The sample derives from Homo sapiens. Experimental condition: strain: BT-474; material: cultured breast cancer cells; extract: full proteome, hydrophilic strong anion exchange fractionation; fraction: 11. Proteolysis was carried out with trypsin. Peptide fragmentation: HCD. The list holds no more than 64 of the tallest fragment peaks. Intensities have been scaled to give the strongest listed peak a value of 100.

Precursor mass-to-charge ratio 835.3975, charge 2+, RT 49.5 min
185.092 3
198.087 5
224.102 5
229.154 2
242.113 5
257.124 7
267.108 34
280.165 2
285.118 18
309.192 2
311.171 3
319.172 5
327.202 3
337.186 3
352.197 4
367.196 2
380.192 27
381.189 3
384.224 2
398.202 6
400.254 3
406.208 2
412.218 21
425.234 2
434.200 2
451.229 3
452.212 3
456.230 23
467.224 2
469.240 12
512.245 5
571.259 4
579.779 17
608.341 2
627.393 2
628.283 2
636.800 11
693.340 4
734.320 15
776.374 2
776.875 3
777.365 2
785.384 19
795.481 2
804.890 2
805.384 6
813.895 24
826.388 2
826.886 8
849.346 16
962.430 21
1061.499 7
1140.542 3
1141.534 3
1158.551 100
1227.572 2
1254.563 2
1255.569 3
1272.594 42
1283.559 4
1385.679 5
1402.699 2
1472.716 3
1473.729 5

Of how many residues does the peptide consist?
Its length is 15 residues.

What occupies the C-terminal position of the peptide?
Arginine, R.

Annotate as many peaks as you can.
185.092 internal PS
198.087 b2
257.124 a3
267.108 b3-H2O
285.118 b3
311.171 internal NPV
319.172 y3
380.192 b4-H2O
398.202 b4
412.218 internal PSLN
456.230 y4
512.245 b5
571.259 y5
579.779 y10 2+
608.341 internal PSLNPV
628.283 y11-NH3 2+
636.800 y11 2+
693.340 y12 2+
734.320 y6
776.374 y14-H2O 2+
776.875 y14-NH3 2+
785.384 y14 2+
826.388 p-H2O 2+
826.886 p-NH3 2+
849.346 y7
962.430 y8
1061.499 y9
1140.542 y10-H2O
1141.534 y10-NH3
1158.551 y10
1255.569 y11-NH3
1272.594 y11
1385.679 y12
1472.716 y13
1473.729 y13 isotope

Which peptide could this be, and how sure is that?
{"(carb)-GPSLNPVLDYDHGSR": "99%"}

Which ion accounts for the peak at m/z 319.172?
The peak at m/z 319.172 is the ion y3, which here means the last 3 residues (GSR), charge 1+.

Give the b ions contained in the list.
b2, b3, b4 and b5.

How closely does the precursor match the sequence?
Calculation gives m/z 835.4001, hence an error of -3.1 ppm.